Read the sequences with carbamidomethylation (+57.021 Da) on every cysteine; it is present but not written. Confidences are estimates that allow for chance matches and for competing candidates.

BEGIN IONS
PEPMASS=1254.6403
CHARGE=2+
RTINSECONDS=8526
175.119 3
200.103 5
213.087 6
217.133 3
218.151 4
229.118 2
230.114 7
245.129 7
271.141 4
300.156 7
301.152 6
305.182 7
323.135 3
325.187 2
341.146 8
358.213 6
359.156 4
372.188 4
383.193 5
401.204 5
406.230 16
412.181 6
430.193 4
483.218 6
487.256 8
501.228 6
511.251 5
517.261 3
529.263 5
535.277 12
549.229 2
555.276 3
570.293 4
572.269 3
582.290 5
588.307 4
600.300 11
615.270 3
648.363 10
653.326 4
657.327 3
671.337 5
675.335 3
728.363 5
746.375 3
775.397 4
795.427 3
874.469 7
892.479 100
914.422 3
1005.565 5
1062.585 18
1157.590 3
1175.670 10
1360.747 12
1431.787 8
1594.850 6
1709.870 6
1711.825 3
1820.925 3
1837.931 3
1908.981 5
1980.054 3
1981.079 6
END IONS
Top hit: AVETQAAQDYAGQLGIPFLETSAK
Estimated confidence: almost certain
Modifications: none
Molecular formula: C111H174N28O38
Mass error: +4.6 ppm
Intensity explained: 83%
Source protein: RAB family (rab-1, Q9UAQ6)
Organism: Caenorhabditis elegans
Order not shown by the fragments: A1-E3, G12-Q13, A23-K24
Fragment matches:
* 218.151 = y2 +AK
* 305.182 = y3 +S
* 406.230 = y4 +T
* 535.277 = y5 +E
* 648.363 = y6 +L
* 795.427 = y7 +F
* 892.479 = y8 +P
* 1005.565 = y9 +I
* 1062.585 = y10 +G
* 1175.670 = y11 +L
* 1360.747 = y13 +GQ
* 1431.787 = y14 +A
* 1594.850 = y15 +Y
* 1709.870 = y16 +D
* 1837.931 = y17 +Q
* 1908.981 = y18 +A
* 300.156 = b3 +AVE
* 401.204 = b4 +T
* 529.263 = b5 +Q
* 600.300 = b6 +A
* 671.337 = b7 +A
* 914.422 = b9 +QD
* 517.261 = y5-H2O
* 874.469 = y8-H2O
* 1820.925 = y17-NH3
* 383.193 = b4-H2O
* 511.251 = b5-H2O
* 582.290 = b6-H2O
* 653.326 = b7-H2O
* 200.103 = int. QA
* 217.133 = int. PF-CO
* 229.118 = int. VE
* 230.114 = int. TQ
* 245.129 = int. PF
* 271.141 = int. QAA
* 301.152 = int. TQA
* 341.146 = int. ETQ-H2O
* 358.213 = int. IPF
* 359.156 = int. ETQ
* 372.188 = int. TQAA
* 430.193 = int. ETQA
* 487.256 = int. PFLE
* 588.307 = int. PFLET
* 675.335 = int. PFLETS

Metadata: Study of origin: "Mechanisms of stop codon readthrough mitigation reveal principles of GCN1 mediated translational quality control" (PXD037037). The study covers Caenorhabditis elegans and Homo sapiens. The digestion used trypsin. Data were collected with HCD fragmentation on Q Exactive HF.